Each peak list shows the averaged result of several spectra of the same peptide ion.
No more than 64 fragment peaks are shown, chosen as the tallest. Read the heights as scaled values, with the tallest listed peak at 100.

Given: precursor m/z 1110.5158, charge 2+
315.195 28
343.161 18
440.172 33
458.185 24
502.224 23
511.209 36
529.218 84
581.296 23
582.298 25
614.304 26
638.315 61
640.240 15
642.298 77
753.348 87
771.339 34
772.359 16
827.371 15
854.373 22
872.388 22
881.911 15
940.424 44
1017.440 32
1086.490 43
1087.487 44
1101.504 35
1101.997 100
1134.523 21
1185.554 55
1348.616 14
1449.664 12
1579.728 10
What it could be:
#1 EGGVDAIETYVFWN[+0.9840]GHEPAK | 0.99
Modified residues: deamidation on N14
Molecular formula: C101H142N24O33
Monoisotopic mass: 2219.0171 Da
Matched intensity: 87%
Bonds covered: 12 of 19
Order taken from the database: E1-V4, F12-W13, H16-E17, P18-K20
Assignments:
| m/z | ion |
|---|---|
| 315.195 | y3 |
| 581.296 | y5 |
| 638.315 | y6 |
| 753.348 | y7 |
| 1086.490 | y9 |
| 1185.554 | y10 |
| 1348.616 | y11 |
| 1449.664 | y12 |
| 881.911 | y15^2+ |
| 343.161 | b4 |
| 458.185 | b5 |
| 529.218 | b6 |
| 642.298 | b7 |
| 771.339 | b8 |
| 872.388 | b9 |
| 1134.523 | b11 |
| 440.172 | b5-18 |
| 511.209 | b6-18 |
| 854.373 | b9-18 |
| 1017.440 | b10-18 |
| 614.304 | a7 |
| 1101.504 | precursor-18^2+ |
| 1101.997 | precursor-17^2+ |
| 1087.487 | y9 isotope |

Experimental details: Species sampled: Zea mays. Dissociation method: CID.